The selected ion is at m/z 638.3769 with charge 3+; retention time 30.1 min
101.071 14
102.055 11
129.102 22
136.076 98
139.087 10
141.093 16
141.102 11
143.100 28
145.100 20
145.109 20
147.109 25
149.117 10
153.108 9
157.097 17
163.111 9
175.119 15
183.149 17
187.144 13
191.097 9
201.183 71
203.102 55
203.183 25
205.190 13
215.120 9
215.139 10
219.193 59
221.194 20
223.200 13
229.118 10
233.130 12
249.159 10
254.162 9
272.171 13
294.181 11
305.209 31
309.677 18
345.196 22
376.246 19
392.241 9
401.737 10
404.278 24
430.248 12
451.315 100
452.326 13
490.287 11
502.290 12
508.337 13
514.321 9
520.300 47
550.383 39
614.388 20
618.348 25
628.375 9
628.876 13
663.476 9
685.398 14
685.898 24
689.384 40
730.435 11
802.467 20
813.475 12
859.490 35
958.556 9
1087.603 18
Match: [iTRAQ8plex]-ANQAIGVEYLVK[iTRAQ8plex]
ID confidence: 0.99
PTMs: an iTRAQ 8-plex tag on the N-terminus and an iTRAQ 8-plex tag on K12
Chemical formula: C73[13C]14H145N21[15N]2O24
Error: -8.1 ppm
Matched intensity: 34%
Backbone bonds with an ion: 10 of 11
Protein: Adenosylhomocysteinase (ahcY, B0JWW0)
Protein positions: 364-375
Organism: Microcystis aeruginosa
What each peak is: 451.315 y1 +K[iTRAQ8plex], 550.383 y2 +V, 376.246 b1 +[iTRAQ8plex]-A, 490.287 b2 +N, 618.348 b3 +Q, 689.384 b4 +A, 802.467 b5 +I, 859.490 b6 +G, 958.556 b7 +V, 1087.603 b8 +E, 101.071 immonium Q, 102.055 immonium E, 136.076 immonium Y, 305.209 cleaved tag

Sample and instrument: Taxon: Microcystis aeruginosa. Recorded for this sample: strain: FACHB-905; material: cells; medium: BG-11 with varied phosphorus; time: 7 days; mixed conditions: phosphorus 5.4 mg/L (2 replicates), 0.054 mg/L (3 replicates), 0 mg/L (3 replicates); fraction: SCX fraction 5. Digestion: trypsin. Run on Q Exactive HF, fragmented with HCD.